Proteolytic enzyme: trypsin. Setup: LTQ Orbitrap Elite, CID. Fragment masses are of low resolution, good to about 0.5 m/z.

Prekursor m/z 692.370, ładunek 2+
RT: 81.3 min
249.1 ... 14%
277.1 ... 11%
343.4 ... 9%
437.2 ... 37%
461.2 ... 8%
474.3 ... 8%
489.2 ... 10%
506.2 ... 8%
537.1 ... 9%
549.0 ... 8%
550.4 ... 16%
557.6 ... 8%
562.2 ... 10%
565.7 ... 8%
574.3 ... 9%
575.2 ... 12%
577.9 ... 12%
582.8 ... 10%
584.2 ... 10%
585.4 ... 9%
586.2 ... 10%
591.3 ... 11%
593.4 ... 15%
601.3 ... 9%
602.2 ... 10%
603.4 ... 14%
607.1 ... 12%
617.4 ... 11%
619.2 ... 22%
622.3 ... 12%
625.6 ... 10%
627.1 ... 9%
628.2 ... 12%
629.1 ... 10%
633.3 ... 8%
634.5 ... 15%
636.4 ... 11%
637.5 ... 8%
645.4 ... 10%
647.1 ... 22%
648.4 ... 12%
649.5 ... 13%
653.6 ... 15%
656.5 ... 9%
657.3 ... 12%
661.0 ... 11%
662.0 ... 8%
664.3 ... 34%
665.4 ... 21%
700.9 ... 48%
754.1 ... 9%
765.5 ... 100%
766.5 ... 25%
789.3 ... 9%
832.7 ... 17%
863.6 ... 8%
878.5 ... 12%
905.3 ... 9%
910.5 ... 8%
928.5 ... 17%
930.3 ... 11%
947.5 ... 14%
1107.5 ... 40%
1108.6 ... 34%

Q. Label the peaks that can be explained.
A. y3 +YVR 437.2, y4 +I 550.4, y5 +N 664.3, y6 +T 765.5, y7 +L 878.5, y9 +DN 1107.5, b2 +YI 277.1, b4 +DN 506.2, b5 +L 619.2, b8 +TNI 947.5, b4-NH3 489.2, b5-H2O 601.3, b5-NH3 602.2, a2 249.1, a5 591.3, y6 M+1 766.5, y9 M+1 1108.6

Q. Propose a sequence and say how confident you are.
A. YIDNLTNIYVR - confident

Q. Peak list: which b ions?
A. b2, b4, b5 and b8.

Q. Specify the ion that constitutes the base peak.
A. Peak at m/z 765.5, assigned y6: the last 6 residues (TNIYVR), charge 1+.